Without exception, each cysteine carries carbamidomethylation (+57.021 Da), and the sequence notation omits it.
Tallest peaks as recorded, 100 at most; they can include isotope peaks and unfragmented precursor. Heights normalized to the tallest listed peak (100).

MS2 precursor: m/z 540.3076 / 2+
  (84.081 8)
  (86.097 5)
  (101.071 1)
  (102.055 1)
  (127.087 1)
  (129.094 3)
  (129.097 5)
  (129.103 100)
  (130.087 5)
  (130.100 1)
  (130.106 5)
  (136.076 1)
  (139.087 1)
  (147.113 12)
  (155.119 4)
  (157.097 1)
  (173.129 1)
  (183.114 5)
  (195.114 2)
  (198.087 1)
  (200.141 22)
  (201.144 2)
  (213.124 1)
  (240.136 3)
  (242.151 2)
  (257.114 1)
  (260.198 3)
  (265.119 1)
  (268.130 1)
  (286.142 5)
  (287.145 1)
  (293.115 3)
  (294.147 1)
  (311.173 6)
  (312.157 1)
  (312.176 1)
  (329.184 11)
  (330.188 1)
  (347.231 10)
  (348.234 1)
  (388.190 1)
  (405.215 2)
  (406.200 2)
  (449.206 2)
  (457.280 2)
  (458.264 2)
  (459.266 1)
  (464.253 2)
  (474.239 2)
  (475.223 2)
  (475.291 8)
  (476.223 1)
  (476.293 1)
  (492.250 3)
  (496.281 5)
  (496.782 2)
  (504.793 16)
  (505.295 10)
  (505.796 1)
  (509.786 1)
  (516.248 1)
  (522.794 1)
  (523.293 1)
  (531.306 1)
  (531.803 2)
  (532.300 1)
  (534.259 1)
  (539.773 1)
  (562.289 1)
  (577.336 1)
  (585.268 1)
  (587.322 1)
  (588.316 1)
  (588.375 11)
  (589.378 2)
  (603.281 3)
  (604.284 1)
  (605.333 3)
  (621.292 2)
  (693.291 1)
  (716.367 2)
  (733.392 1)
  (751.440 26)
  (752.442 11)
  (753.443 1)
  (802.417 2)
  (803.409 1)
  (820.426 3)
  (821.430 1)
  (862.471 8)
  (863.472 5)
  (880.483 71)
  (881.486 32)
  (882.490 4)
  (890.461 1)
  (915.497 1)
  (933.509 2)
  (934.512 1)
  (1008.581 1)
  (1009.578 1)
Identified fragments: y1 147.113, y2 260.198, y3 347.231, y4 475.291, y5 588.375, y6 751.440, y7 880.483, y8 1008.581, y8++ 504.793, b2 200.141, b3 329.184, b4 492.250, b5 605.333, b6 733.392, b7 820.426, b8 933.509, y1-H2O 129.103, y1-NH3 130.087, y4-H2O 457.280, y4-NH3 458.264, y7-H2O 862.471, y8-NH3++ 496.281, b2-NH3 183.114, b3-H2O 311.173, b3-NH3 312.157, b4-H2O 474.239, b4-NH3 475.223, b5-H2O 587.322, b6-NH3 716.367, b7-H2O 802.417, b8-H2O 915.497, a4 464.253, a5 577.336, p-H2O++ 531.306, p-NH3++ 531.803, int(LQ) 242.151, int(EY-CO) 265.119, int(EY) 293.115, int(EYL-H2O) 388.190, int(YLQ) 405.215, int(EYL) 406.200, int(EYLQ) 534.259, K-NH3 immonium 84.081, L/I immonium 86.097, Q immonium 101.071, E immonium 102.055, Y immonium 136.076, y1-H2O iso1 130.106, b2 iso1 201.144, b3-H2O iso1 312.176, b3 iso1 330.188, y3 iso1 348.234, y4-NH3 iso1 459.266, b4-NH3 iso1 476.223, y4 iso1 476.293, y8-NH3++ iso1 496.782, y8++ iso1 505.295, y8++ iso2 505.796, p-NH3++ iso1 532.300, y5 iso1 589.378, y6 iso1 752.442, y6 iso2 753.443, b7 iso1 821.430, y7-H2O iso1 863.472, y7 iso1 881.486, y7 iso2 882.490, b8 iso1 934.512, y8 iso1 1009.578
Call: AKEYLQSIK, 99%
Modified residues: none; Molecular formula: C49H82N12O15; Precursor error: -1.5 ppm; Explained intensity: 90%; Precursor neutral mass: 1078.601 Da; Order taken from the database: none

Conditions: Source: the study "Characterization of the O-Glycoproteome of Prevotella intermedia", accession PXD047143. In terms of species, the sample is from Prevotella intermedia ATCC 25611 = DSM 20706. The sample: strain: ATCC 25611. The proteins were cleaved with trypsin. Instrument: Orbitrap Fusion Lumos.